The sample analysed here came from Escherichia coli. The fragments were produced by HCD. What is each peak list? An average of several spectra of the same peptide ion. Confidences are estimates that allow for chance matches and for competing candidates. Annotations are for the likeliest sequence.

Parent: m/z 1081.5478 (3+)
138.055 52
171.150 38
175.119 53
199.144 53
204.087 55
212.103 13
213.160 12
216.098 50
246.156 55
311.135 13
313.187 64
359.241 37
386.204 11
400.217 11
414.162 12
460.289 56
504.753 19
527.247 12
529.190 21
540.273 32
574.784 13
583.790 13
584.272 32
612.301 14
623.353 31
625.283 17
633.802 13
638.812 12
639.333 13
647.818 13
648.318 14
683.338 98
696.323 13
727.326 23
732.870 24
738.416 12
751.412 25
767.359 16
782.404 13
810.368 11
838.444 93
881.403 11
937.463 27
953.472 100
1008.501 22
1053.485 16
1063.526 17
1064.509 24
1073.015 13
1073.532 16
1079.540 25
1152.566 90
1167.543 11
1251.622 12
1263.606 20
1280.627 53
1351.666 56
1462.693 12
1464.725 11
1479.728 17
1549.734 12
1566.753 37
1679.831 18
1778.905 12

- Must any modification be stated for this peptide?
  Yes. What should be reported: deamidation on N24.

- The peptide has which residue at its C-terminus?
  That is arginine (R).

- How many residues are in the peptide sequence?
  31 residues in total.

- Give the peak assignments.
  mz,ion
175.119,y1
246.156,y2
359.241,y3
460.289,y4
623.353,y5
751.412,y6
838.444,y7
953.472,y8
1152.566,y10
1280.627,y11
1351.666,y12
1479.728,y13
1566.753,y14
1679.831,y15
1778.905,y16
199.144,b2
313.187,b3
612.301,b6
727.326,b7
937.463,b9
1008.501,b10
1079.540,b11
1464.725,b15
1063.526,y9-H2O
1064.509,y9-NH3
1263.606,y11-NH3
1462.693,y13-NH3
1549.734,y14-NH3
171.150,a2
212.103,NP internal
213.160,VL internal
216.098,SQ internal
386.204,SQAV internal
400.217,LSQA internal
414.162,NPSD internal
625.283,PSDDPI internal

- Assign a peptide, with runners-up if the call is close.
    VVNPSDDPIAASQAVVLSQAQAQN(+0.98)SQYTLAR [very high, 99%]

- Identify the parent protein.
  Flagellar hook-associated protein 3 (flgL, P29744), residues 36 to 66.